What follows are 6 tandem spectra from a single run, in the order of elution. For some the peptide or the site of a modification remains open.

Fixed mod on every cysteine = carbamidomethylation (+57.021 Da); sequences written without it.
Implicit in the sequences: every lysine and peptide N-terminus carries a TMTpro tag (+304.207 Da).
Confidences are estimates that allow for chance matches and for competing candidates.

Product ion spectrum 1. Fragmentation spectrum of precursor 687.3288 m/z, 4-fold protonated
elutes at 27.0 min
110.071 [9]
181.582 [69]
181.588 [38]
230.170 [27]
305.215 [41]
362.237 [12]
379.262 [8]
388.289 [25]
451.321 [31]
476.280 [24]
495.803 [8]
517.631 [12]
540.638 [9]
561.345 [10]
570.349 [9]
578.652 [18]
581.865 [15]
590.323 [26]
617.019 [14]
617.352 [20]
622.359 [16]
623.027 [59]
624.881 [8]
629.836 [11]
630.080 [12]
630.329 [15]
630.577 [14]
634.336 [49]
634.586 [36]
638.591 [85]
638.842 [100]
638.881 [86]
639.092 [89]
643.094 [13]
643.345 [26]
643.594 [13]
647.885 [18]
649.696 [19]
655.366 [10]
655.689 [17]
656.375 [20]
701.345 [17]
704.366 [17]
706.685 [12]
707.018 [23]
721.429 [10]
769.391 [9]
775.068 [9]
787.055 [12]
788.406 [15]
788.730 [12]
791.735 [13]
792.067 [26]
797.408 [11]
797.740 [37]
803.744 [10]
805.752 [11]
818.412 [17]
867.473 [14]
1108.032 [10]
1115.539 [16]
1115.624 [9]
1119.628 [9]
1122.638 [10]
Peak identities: tag ion at 305.215 | b1 at 362.237 | y1 at 451.321 | b2 at 476.280 | y6-98^2+ at 495.803 | b3 at 590.323 | b4 at 704.366 | b5 at 818.412
Sequence: GNNNNNS[Phospho]NTTSRLS[Phospho]SNRK
Est. probability: 0.15
Next best: GNNNNNS[Phospho]NTTSRLSS[Phospho]NRK (prob. 0.15); GNNNNNSNTTS[Phospho]RLS[Phospho]SNRK (prob. 0.10); GNNNNNSNTTS[Phospho]RLSS[Phospho]NRK (prob. 0.10); another sequence or form (prob. 0.50)
Precursor neutral mass: 2745.286 Da

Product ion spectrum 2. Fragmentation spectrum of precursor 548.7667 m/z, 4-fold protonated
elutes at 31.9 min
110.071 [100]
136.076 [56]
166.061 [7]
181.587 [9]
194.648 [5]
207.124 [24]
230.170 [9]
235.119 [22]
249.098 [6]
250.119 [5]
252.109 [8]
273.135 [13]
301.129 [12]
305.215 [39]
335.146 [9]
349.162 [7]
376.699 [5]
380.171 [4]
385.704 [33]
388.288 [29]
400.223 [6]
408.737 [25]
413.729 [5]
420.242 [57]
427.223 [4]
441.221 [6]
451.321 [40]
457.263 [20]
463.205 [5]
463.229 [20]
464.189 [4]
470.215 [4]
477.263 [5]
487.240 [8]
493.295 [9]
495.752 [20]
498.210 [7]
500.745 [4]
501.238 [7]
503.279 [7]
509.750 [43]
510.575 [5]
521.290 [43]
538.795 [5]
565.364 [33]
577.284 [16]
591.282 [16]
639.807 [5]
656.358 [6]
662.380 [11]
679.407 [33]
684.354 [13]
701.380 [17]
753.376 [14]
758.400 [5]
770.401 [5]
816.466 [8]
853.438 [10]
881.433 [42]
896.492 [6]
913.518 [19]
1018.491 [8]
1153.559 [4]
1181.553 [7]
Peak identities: imm. H at 110.071 | imm. Y at 136.076 | int(PH-28) at 207.124 | int(PH) at 235.119 | int(HN) at 252.109 | int(HY-28) at 273.135 | int(HY) at 301.129 | tag ion at 305.215 | int(PHN) at 349.162 | y4-17^2+ at 400.223 | y4^2+ at 408.737 | b1 at 420.242 | y1 at 451.321 | y5^2+ at 457.263 | int(PHNN) at 463.205 | a2 at 493.295 | b2-18 at 503.279 | b6-98^2+ at 509.750 | b2 at 521.290 | y6^2+ at 538.795 | y2 at 565.364 | b7-98^2+ at 591.282 | b8-98^2+ at 639.807 | a3 at 656.358 | y3-17 at 662.380 | y3 at 679.407 | b3 at 684.354 | b4-98 at 753.376 | y4 at 816.466 | b5-98 at 881.433 | y5-17 at 896.492 | y5 at 913.518 | b6-98 at 1018.491 | b7-98 at 1181.553
Sequence: DTYS[Phospho]QHYPHNNK
Est. probability: 0.99
Modified residues: phosphorylation on S4
Backbone bonds with an ion: 9 of 11
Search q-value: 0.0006
Organism: Plasmodium falciparum
Precursor neutral mass: 2191.038 Da

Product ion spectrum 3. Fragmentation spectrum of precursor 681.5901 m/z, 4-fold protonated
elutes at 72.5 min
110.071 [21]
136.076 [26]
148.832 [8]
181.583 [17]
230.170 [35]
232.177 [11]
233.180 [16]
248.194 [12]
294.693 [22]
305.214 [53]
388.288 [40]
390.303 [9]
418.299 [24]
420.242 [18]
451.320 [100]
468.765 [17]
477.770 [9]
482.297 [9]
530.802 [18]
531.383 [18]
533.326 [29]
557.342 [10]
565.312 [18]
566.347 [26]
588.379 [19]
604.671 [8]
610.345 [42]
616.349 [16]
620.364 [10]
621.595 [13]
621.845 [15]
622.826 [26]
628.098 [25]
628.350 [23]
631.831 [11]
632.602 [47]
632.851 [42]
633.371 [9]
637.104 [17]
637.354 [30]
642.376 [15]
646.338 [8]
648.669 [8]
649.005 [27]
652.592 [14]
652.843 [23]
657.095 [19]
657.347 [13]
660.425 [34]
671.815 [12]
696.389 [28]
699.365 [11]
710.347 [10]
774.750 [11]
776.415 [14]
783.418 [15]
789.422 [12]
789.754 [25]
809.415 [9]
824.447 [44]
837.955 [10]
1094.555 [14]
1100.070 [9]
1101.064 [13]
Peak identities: tag ion at 305.214 | a1 at 390.303 | b1 at 418.299 | y1 at 451.320 | b6^2+ at 530.802 | b2 at 531.383 | y4^2+ at 557.342 | b7-98^2+ at 565.312 | y2 at 566.347 | b8-98^2+ at 622.826 | y5-18^2+ at 631.831 | y6-98^2+ at 642.376 | precursor-98^4+ at 657.095 | precursor-98^4+ isotope at 657.347 | b3 at 660.425 | b8^2+ at 671.815
Sequence: LLEERDS[Phospho]DTS[Phospho]KDDK
Est. probability: 0.80
Next best: LLEERDS[Phospho]DT[Phospho]SKDDK (prob. 0.20)
Organism: Plasmodium falciparum
Precursor neutral mass: 2722.331 Da

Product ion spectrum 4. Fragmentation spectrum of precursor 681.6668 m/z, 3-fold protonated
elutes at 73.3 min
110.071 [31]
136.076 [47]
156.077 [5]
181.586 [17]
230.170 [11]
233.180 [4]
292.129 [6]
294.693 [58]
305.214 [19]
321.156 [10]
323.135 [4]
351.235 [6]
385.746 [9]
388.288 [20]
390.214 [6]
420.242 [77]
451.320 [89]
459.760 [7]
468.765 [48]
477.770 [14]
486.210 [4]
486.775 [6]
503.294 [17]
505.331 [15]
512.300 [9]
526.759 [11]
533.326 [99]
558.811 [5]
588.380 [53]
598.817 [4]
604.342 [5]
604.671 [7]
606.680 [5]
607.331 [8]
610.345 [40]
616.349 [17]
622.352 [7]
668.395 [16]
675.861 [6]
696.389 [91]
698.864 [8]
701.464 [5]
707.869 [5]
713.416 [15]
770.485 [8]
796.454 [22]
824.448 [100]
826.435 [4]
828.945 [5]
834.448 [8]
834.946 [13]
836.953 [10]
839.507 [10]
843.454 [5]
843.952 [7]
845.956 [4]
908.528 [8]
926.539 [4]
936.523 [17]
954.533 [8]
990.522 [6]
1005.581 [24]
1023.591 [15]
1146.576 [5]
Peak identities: imm. H at 110.071 | imm. Y at 136.076 | int(YQ) at 292.129 | y2^2+ at 294.693 | tag ion at 305.214 | y3^2+ at 351.235 | y4-98^2+ at 385.746 | b1 at 420.242 | y1 at 451.320 | a2 at 505.331 | b2 at 533.326 | y2 at 588.380 | a3 at 668.395 | b3 at 696.389 | y3 at 701.464 | y4-98 at 770.485 | a4 at 796.454 | b4 at 824.448 | b6-18 at 990.522
Sequence: DIYQPSS[Phospho]S[Phospho]LHK
Est. probability: 0.60
Next best: DIYQPS[Phospho]SS[Phospho]LHK (prob. 0.35)
Organism: Plasmodium falciparum
Precursor neutral mass: 2041.979 Da

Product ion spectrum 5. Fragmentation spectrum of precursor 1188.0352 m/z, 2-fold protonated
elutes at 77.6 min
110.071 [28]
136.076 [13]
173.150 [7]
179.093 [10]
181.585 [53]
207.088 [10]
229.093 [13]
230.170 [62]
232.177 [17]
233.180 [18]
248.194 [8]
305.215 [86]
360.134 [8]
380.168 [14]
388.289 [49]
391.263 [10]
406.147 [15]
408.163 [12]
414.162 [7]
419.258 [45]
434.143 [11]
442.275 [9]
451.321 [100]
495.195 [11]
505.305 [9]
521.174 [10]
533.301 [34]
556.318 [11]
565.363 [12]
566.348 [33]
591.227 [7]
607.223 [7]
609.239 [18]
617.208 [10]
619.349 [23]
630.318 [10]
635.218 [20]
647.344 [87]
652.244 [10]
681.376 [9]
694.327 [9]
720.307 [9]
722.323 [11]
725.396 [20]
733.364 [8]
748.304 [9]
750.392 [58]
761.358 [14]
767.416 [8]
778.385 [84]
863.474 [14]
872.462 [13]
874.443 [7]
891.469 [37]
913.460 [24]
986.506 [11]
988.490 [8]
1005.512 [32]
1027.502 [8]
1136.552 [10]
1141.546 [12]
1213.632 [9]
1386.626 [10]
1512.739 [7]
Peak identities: imm. Y at 136.076 | int(NN) at 229.093 | tag ion at 305.215 | int(NNM) at 360.134 | a1 at 391.263 | b1 at 419.258 | y1 at 451.321 | a2 at 505.305 | b2 at 533.301 | y2 at 566.348 | a3 at 619.349 | b3-17 at 630.318 | b3 at 647.344 | y3 at 681.376 | y4-98 at 750.392 | b4-17 at 761.358 | b4 at 778.385 | a5 at 863.474 | b5-17 at 874.443 | b5 at 891.469 | y5-98 at 913.460 | b6-17 at 988.490 | b6 at 1005.512 | y6-98 at 1027.502 | b7 at 1136.552 | y7-98 at 1141.546 | y9-98 at 1386.626
Sequence: NNNMINMNNYS[Phospho]DDK
Est. probability: 0.99
Modified residues: phosphorylation on S11
Backbone bonds with an ion: 10 of 13
Organism: Plasmodium falciparum
Precursor neutral mass: 2374.056 Da

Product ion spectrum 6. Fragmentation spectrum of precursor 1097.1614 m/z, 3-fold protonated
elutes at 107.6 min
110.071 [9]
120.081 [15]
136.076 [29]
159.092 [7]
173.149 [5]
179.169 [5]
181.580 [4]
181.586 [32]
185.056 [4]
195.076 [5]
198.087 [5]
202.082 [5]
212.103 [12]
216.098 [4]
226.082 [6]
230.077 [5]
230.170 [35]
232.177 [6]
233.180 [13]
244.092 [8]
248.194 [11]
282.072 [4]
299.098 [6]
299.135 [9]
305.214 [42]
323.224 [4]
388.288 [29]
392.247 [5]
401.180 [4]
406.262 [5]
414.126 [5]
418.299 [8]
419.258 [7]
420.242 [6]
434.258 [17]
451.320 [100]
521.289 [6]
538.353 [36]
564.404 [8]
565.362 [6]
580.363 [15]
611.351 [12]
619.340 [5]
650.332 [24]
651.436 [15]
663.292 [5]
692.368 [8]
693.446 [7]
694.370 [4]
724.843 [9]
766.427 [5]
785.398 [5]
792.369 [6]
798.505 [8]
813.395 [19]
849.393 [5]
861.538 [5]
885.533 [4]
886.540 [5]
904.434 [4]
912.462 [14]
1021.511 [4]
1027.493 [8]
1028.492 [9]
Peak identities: imm. F at 120.081 | imm. Y at 136.076 | int(SN) at 202.082 | int(NP) at 212.103 | int(NE-28) at 216.098 | int(NE-18) at 226.082 | int(DN) at 230.077 | int(NE) at 244.092 | int(PNS) at 299.135 | tag ion at 305.214 | a1 at 406.262 | b1 at 434.258 | y1 at 451.320 | b2 at 521.289 | y2 at 538.353 | b3 at 650.332 | y3 at 651.436 | a4 at 785.398 | y4 at 798.505 | b4 at 813.395 | y5 at 885.533 | b5 at 912.462 | b6 at 1027.493 | b6 isotope at 1028.492
Sequence: ESEYVDNS[Phospho]DYYSNENPNSFLSK
Est. probability: 0.80
Next best: ESEYVDNSDYYS[Phospho]NENPNSFLSK (prob. 0.05); ESEYVDNSDY[Phospho]YSNENPNSFLSK (prob. 0.05); ESEYVDNSDYY[Phospho]SNENPNSFLSK (prob. 0.05)
Organism: Plasmodium falciparum
Precursor neutral mass: 3288.462 Da

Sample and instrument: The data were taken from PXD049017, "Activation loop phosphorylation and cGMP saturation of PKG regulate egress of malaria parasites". Organism: Plasmodium falciparum 3D7. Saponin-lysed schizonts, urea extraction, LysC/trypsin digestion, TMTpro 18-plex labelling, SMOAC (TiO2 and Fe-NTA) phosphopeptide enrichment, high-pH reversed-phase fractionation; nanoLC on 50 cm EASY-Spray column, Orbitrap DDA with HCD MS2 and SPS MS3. Experimental condition: strain: 3D7; material: schizonts; treatment: compound 2 for 2 h then washout for 15 min; extract: phosphopeptides (SMOAC TiO2 and Fe-NTA), high pH reversed-phase fraction; tmt mix: PKG-GFP control, pkg T695A and pkg T695E lines (rapamycin treated), 3 biological x 2 technical replicates; fraction: 4. Cleavage enzyme: trypsin. Fragment spectra were generated by HCD and measured on Orbitrap Eclipse.